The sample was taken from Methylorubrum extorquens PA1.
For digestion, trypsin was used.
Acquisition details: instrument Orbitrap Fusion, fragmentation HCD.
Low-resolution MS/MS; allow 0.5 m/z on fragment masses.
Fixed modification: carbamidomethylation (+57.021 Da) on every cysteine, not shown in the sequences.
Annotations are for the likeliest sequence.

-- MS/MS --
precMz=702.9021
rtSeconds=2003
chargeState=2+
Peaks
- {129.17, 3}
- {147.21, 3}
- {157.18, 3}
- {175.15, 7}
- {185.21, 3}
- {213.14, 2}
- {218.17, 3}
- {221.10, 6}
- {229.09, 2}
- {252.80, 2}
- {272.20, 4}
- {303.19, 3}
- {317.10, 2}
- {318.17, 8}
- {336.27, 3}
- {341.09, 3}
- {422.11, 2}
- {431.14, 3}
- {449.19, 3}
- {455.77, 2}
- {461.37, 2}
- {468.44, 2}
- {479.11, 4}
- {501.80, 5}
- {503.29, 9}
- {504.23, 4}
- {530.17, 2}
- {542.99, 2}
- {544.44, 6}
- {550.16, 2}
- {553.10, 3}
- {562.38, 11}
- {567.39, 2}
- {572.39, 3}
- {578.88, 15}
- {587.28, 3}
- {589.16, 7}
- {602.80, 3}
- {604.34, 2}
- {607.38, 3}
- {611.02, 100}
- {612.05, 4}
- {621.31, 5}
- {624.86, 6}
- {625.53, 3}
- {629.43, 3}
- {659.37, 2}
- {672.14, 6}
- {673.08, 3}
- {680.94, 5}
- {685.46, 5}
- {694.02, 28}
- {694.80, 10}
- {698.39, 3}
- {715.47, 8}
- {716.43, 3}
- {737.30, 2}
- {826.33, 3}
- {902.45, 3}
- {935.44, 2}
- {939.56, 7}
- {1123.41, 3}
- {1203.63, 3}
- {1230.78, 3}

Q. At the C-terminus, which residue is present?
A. R, that is, arginine.

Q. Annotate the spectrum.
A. y1-H2O at 157.18 | y1 at 175.15 | a2 at 221.10 | b3-H2O at 318.17 | b3 at 336.27 | b4-H2O at 431.14 | b4 at 449.19 | y4 at 503.29 | y4 isotope at 504.23 | b5-H2O at 544.44 | b5 at 562.38 | y10^2+ at 578.88 | parent-H2O^2+ at 694.02 | y6-NH3 at 698.39 | y6 at 715.47 | y6 isotope at 716.43 | b8 at 902.45 | y8-NH3 at 939.56 | b11 at 1230.78

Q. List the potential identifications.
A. TFSILKPDATRR (0.99)

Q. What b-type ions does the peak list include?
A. b3, b4, b5, b8 and b11.

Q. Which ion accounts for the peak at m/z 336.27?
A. m/z 336.27 is assigned as b3, that is, the first 3 residues (TFS), charge 1+.

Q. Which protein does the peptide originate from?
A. Nucleoside diphosphate kinase (ndk, A9W4A4), residues 6 to 17.

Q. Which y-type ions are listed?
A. y1, y4, y6 and y10.